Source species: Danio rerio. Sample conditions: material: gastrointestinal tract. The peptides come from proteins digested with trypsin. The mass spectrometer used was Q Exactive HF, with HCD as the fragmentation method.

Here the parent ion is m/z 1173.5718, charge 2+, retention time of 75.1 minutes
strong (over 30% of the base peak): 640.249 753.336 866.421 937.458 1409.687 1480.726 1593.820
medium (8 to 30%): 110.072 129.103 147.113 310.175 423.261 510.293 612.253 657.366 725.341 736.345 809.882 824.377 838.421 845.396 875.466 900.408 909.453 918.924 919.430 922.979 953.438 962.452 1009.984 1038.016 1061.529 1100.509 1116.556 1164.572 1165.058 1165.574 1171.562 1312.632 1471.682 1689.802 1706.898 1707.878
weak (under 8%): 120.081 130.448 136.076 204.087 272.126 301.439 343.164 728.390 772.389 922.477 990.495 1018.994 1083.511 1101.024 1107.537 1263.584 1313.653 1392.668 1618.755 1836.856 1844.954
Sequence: GVDAC[Carbamidomethyl]HLLAPHNADFAFSLYK - 99%
Modifications: carbamidomethylation on C5 | Calculated mass: 2345.1263 Da | Intensity explained: 88% | Bond coverage: 18 of 20 | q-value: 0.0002 | Observed mass: 2345.129 Da
Assigned peaks: 147.113: y1, 310.175: y2, 423.261: y3, 510.293: y4, 657.366: y5, 728.390: y6, 875.466: y7, 990.495: y8, 1061.529: y9, 1312.632: y11, 1409.687: y12, 1480.726: y13, 1593.820: y14, 1706.898: y15, 922.477: y16++, 1038.016: y18++, 272.126: b3, 343.164: b4, 640.249: b6, 753.336: b7, 866.421: b8, 937.458: b9, 1171.562: b11, 1471.682: b14, 736.345: b14++, 1618.755: b15, 809.882: b15++, 1689.802: b16, 845.396: b16++, 1836.856: b17, 918.924: b17++, 962.452: b18++, 1018.994: b19++, 1100.509: b20++, 1392.668: y12-NH3, 919.430: b9-H2O, 953.438: b18-H2O++, 1009.984: b19-H2O++, 129.103: a2, 612.253: a6, 725.341: a7, 838.421: a8, 1164.572: p-H2O++, 1165.058: p-NH3++, 110.072: immonium H, 120.081: immonium F, 136.076: immonium Y, 922.979: y16++ iso1